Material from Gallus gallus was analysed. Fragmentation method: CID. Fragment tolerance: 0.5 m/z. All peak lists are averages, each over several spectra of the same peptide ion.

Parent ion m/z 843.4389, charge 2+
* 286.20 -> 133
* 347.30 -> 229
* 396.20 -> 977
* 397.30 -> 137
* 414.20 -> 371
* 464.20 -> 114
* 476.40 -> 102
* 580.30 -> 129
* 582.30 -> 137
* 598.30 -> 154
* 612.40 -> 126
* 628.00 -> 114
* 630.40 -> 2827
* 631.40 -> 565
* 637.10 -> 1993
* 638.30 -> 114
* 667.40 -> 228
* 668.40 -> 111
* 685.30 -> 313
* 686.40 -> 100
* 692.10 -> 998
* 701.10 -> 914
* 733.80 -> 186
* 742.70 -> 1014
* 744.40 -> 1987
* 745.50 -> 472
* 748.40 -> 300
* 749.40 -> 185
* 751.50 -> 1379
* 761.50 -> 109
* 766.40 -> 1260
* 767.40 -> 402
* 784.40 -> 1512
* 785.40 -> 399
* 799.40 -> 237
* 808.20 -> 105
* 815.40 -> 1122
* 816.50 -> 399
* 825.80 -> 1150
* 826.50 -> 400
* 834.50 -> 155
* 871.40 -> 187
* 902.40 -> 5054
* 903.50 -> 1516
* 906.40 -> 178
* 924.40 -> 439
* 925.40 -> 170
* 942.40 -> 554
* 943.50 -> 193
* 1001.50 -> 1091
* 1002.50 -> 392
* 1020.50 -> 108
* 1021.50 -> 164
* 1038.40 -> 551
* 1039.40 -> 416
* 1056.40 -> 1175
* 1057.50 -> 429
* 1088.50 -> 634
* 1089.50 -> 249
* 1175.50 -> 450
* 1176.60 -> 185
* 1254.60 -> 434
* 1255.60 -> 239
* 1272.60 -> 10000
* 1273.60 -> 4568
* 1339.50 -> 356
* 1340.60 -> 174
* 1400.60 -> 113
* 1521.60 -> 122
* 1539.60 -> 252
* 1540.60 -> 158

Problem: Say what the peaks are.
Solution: 347.30 = y(3)+ +TVK | 630.40 = y(6)+ +PGE | 744.40 = y(7)+ +N | 815.40 = y(8)+ +A | 902.40 = y(9)+ +S | 1001.50 = y(10)+ +V | 1088.50 = y(11)+ +S | 1175.50 = y(12)+ +S | 1272.60 = y(13)+ +P | 637.10 = y(13)++ | 701.10 = y(14)++ +Q | 751.50 = y(15)++ +T | 414.20 = b(4)+ | 685.30 = b(7)+ +PSS | 784.40 = b(8)+ +V | 871.40 = b(9)+ +S | 942.40 = b(10)+ +A | 1056.40 = b(11)+ +N | 1339.50 = b(14)+ +PGE | 1539.60 = b(16)+ +TV | 1254.60 = y(13)-H2O+ | 692.10 = y(14)-H2O++ | 396.20 = b(4)-H2O+ | 667.40 = b(7)-H2O+ | 766.40 = b(8)-H2O+ | 924.40 = b(10)-H2O+ | 1038.40 = b(11)-H2O+ | 631.40 = y(6)+ M+1 | 686.40 = b(7)+ M+1 | 745.50 = y(7)+ M+1 | 785.40 = b(8)+ M+1 | 816.50 = y(8)+ M+1 | 903.50 = y(9)+ M+1 | 943.50 = b(10)+ M+1 | 1002.50 = y(10)+ M+1 | 1057.50 = b(11)+ M+1 | 1089.50 = y(11)+ M+1 | 1176.60 = y(12)+ M+1 | 1273.60 = y(13)+ M+1 | 1340.60 = b(14)+ M+1 | 1540.60 = b(16)+ M+1

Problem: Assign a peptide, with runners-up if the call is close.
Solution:
- ALTQPSSVSANPGETVK	0.99

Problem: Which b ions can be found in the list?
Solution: b4, b7, b8, b9, b10, b11, b14 and b16.

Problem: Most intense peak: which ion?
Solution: m/z 1272.60 corresponds to y(13)+, i.e. the last 13 residues (PSSVSANPGETVK), charge 1+.

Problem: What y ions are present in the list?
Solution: y3, y6, y7, y8, y9, y10, y11, y12, y13, y14 and y15.

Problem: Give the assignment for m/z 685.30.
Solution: m/z 685.30 is identified as b(7)+, representing the first 7 residues (ALTQPSS), charge 1+.